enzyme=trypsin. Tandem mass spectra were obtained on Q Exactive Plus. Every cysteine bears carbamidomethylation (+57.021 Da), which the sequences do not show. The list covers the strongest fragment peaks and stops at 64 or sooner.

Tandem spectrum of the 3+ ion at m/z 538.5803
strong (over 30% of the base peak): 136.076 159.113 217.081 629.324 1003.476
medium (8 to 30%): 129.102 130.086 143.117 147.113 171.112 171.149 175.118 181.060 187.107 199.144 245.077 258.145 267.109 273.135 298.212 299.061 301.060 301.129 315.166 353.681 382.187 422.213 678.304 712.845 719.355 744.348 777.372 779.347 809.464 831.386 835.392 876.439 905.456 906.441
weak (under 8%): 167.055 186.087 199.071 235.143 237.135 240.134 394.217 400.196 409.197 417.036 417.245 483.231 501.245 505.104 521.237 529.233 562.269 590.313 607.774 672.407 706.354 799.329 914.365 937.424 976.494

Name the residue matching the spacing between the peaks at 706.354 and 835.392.
The residue mass of glutamate (E) is 129.043, which matches the gap of 129.038.

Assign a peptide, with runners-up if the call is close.
1. HYVTYDEGKDMQK	near certain, 99%

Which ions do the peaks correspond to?
136.08 [imm Y], 129.10 [y1-H2O], 301.13 [b2], 147.11 [y1], 130.09 [y1-NH3], 835.39 [y7], 353.68 [y6 2+], 273.14 [a2], 382.19 [b3-H2O], 258.15 [y2-NH3], 501.25 [b4], 607.77 [y10 2+], 409.20 [y7-H2O 2+], 400.20 [b3], 706.35 [y6], 483.23 [b4-H2O], 521.24 [y4]

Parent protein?
Neuropeptide (NEZAVI_LOCUS5611, A0A9P0H4Y8), residues 79 to 91.